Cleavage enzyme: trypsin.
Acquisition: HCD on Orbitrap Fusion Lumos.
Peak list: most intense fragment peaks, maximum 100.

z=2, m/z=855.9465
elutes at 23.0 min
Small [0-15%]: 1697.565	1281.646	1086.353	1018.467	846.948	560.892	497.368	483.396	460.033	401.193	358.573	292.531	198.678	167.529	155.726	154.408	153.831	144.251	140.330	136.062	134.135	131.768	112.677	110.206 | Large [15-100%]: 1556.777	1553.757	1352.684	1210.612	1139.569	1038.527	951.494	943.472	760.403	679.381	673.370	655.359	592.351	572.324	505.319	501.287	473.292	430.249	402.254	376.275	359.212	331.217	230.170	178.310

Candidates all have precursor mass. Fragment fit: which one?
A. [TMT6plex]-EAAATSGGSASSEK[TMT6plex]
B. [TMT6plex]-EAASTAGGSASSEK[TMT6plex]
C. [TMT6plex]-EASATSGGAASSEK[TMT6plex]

It is A, [TMT6plex]-EAAATSGGSASSEK[TMT6plex].

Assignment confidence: 99%
Fragment annotation:
m/z 230.170: tag ion
m/z 331.217: a1
m/z 359.212: b1
m/z 376.275: y1
m/z 402.254: a2
m/z 430.249: b2
m/z 473.292: a3
m/z 501.287: b3
m/z 505.319: y2
m/z 572.324: b4
m/z 592.351: y3
m/z 655.359: b5-18
m/z 673.370: b5
m/z 679.381: y4
m/z 760.403: b6
m/z 846.948: precursor-18^2
m/z 943.472: b9-18
m/z 951.494: y8
m/z 1038.527: y9
m/z 1139.569: y10
m/z 1210.612: y11
m/z 1281.646: y12
m/z 1352.684: y13